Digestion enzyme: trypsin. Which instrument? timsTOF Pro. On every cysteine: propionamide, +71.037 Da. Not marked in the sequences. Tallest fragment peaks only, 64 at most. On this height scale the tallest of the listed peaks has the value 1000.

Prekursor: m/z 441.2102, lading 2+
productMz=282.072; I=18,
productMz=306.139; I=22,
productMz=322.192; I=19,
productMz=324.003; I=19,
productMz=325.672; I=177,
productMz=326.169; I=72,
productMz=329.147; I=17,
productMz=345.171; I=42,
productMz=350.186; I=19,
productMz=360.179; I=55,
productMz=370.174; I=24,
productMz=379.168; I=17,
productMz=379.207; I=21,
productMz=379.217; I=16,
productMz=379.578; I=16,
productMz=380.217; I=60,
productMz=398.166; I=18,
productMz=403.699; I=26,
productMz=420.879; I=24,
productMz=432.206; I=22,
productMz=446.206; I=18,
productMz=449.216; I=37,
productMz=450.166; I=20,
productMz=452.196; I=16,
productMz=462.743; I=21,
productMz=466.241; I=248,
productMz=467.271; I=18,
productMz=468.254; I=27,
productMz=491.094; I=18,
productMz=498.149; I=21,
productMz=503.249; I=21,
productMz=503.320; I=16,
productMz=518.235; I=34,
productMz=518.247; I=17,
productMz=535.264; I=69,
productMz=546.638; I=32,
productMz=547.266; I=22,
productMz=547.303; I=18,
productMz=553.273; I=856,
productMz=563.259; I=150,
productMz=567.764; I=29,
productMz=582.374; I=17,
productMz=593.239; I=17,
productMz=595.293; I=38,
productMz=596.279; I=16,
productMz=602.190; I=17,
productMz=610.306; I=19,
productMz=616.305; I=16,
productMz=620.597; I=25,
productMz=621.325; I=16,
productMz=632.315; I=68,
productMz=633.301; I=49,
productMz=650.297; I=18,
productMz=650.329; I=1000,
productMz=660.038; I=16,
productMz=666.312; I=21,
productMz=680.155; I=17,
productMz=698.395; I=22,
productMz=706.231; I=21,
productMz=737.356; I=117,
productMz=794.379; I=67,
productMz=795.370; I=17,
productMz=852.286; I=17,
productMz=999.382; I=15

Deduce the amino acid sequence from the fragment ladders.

Neutral mass 880.406 Da (precursor m/z 441.2102, 2+).

y-ion ladder, read starting at the C-terminus, from H2O plus a proton (19.018):
y2 322.192: +303.174 = maybe F + R; order not shown
y3 379.207: +57.015 = G
y4 466.241: +87.034 = S
y5 553.273: +87.032 = S
y6 650.329: +97.056 = P
y7 737.356: +87.027 = S
y8 794.379: +57.023 = G
Spacing between the final y ion and MH+: 87.03 = S

Combined: SGSPSSG<303.174>. These steps give only the mass of each gap.

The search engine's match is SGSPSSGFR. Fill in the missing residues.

FR weighs 303.170, for the gap of 303.174.
Whole peptide: calculated 880.404 Da, measured 880.406.

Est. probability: 0.99
Explained peaks:
650.33 → y6
553.27 → y5
466.24 → y4
325.67 → y6 2+
737.36 → y7
535.26 → y5-H2O
632.32 → y6-H2O
794.38 → y8
360.18 → y7-H2O 2+
633.30 → y6-NH3
449.22 → y4-NH3
432.21 → parent-H2O 2+
379.21 → y3
322.19 → y2
398.17 → b5-H2O
329.15 → b4